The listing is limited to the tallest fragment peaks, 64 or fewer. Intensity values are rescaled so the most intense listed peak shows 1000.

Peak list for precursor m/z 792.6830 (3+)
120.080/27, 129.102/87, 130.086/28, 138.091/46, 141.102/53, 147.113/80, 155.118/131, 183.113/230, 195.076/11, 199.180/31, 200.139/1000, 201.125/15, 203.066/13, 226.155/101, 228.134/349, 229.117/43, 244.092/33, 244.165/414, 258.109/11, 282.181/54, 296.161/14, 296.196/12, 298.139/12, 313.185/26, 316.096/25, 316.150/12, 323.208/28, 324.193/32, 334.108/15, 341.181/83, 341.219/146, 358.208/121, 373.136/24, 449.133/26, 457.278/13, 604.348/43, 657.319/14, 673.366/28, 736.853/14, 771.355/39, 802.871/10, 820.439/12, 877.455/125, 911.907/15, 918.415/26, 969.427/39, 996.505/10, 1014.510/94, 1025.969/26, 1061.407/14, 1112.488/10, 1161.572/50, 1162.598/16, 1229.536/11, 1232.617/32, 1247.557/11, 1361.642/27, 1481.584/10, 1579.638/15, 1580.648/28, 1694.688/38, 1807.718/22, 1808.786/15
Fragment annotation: 147.113: y1 | 244.165: y2 | 358.208: y3 | 457.278: y4 | 604.348: y5 | 771.355: y6 | 918.415: y7 | 1112.488: y9 | 228.134: b2 | 341.219: b3 | 129.102: y1-H2O | 130.086: y1-NH3 | 226.155: y2-H2O | 341.181: y3-NH3 | 673.366: y6-H3PO4 | 820.439: y7-H3PO4 | 877.455: y8-H3PO4 | 1014.510: y9-H3PO4 | 1161.572: y10-H3PO4 | 1232.617: y11-H3PO4 | 802.871: y14-H3PO4++ | 911.907: y16-H3PO4++ | 969.427: y17-H3PO4++ | 1025.969: y18-H3PO4++ | 323.208: b3-H2O | 324.193: b3-NH3 | 200.139: a2 | 201.125: ID-CO internal | 203.066: DS internal | 229.117: ID internal | 244.092: DQ internal | 258.109: QE internal | 298.139: IDS-H2O internal | 316.096: DSM-H2O internal | 316.150: IDS internal | 334.108: DSM internal | 373.136: DQE internal | 449.133: DSMD internal | 120.080: Imm-F
Matches:
- NLIDSMDQEAFHGFS[Phospho]FVNPK [99%]
Mods: phosphorylation on S15
Chemical formula: C103H151N26O35PS
Calculated monoisotopic mass: 2375.0293 Da
Share of listed intensity explained: 79%
Bond coverage: 10 of 19
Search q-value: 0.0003
Protein match: Protein kinase C delta type (Prkcd, P28867)
Residues: 648-667
Observed mass: 2375.027 Da

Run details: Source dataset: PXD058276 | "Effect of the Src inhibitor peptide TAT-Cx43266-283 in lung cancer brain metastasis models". Taxonomy: Mus musculus. Lysis in 8 M urea/HEPES with phosphatase inhibitors, reduction with DTT, alkylation with iodoacetamide, immobilized trypsin digestion, AssayMAP Bravo desalting and TiO2 phosphopeptide enrichment; LC-MS/MS on a Q Exactive. Proteolysis: trypsin. Instrument: Q Exactive.